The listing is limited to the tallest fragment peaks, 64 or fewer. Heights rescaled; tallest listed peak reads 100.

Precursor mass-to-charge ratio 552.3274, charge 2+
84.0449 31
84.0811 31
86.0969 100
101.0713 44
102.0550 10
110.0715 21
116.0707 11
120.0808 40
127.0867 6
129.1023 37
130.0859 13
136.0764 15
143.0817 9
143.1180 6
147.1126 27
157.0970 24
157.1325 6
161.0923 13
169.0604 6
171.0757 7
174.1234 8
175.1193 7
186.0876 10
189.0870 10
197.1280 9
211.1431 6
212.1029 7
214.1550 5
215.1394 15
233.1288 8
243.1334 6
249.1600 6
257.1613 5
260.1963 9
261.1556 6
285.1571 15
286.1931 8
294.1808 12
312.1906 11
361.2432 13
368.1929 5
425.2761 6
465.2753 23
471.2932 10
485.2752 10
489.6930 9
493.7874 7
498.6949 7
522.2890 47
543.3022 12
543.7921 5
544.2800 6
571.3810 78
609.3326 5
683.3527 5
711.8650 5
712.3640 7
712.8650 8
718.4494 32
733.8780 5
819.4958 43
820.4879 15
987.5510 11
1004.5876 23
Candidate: VGQTFPLTIK
Estimated confidence: high
PTMs: none
Calculated monoisotopic mass: 1102.6386 Da
Error: +1.4 ppm
Share of listed intensity explained: 65%
Bond coverage: 7 of 9
From protein: RNA methyltransferase (BATR1942_01625, A0ABM5LU84)
Observed mass: 1102.640 Da
Ions assigned:
Q-NH3 immonium 84.0449
K-NH3 immonium 84.0811
L/I immonium 86.0969
Q immonium 101.0713
F immonium 120.0808
a2 129.1023
y1-NH3 130.0859
y1 147.1126
b2 157.0970
internal GQ 186.0876
internal LT-H2O 197.1280
internal PL 211.1431
internal LT 215.1394
a3 257.1613
y2 260.1963
b3 285.1571
y5++ 286.1931
internal PLT-H2O 294.1808
internal PLT 312.1906
y3 361.2432
b4-H2O 368.1929
internal PLTI 425.2761
y8-H2O++ 465.2753
y9-H2O++ 493.7874
y5 571.3810
y6 718.4494
y7 819.4958
y9-NH3 987.5510

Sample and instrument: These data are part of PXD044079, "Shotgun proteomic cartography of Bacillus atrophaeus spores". The material is from Bacillus atrophaeus ATCC 9372. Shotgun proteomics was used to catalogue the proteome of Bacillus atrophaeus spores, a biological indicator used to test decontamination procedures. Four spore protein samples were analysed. Sample details: strain: ATCC 9372; material: spores; extract: SDS-PAGE single band, trypsin digest. Proteins were digested with trypsin. The measurements were made on Q Exactive HF.